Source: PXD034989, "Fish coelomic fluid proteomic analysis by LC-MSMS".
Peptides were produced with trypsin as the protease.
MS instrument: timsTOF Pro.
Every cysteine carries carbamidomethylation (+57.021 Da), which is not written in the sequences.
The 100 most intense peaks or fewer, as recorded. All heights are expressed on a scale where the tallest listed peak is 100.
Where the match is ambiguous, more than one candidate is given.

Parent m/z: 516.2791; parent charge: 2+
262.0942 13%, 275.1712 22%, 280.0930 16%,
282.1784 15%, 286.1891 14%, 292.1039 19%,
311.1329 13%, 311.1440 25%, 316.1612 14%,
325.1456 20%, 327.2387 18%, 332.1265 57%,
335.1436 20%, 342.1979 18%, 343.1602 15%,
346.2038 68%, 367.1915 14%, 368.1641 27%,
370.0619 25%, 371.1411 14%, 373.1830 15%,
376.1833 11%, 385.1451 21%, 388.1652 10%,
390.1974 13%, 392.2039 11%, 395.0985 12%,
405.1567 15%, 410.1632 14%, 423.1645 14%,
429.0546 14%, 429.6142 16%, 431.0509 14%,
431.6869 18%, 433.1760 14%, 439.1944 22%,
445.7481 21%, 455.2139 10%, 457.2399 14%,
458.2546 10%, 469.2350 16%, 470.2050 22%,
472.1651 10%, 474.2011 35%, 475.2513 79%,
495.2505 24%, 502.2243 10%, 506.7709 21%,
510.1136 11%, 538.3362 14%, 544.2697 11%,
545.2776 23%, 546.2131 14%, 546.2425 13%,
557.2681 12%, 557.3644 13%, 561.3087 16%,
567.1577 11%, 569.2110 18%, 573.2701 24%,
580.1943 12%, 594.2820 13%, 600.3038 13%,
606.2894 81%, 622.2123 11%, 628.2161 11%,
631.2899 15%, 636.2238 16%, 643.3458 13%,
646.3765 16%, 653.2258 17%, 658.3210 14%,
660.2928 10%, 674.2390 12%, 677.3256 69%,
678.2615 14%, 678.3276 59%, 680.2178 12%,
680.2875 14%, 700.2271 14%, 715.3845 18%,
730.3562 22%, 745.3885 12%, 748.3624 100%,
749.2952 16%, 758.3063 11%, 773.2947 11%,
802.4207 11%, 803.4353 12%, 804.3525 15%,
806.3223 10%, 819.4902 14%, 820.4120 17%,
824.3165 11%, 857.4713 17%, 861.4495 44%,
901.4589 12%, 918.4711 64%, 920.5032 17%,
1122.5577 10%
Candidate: LGLAAMEAAGK
Estimated confidence: 0.99
Modifications: none
Formula: C44H78N12O14S
Monoisotopic mass: 1030.5481 Da
Error: -4.3 ppm
Bond coverage: 8 of 10
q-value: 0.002
Residues the ladder does not order: A9-K11
Explained peaks:
- 275.1712: y3
- 346.2038: y4
- 475.2513: y5
- 606.2894: y6
- 677.3256: y7
- 748.3624: y8
- 861.4495: y9
- 918.4711: y10
- 457.2399: y5-18
- 660.2928: y7-17
- 730.3562: y8-18
- 332.1265: internal AME
- 678.3276: y7 iso1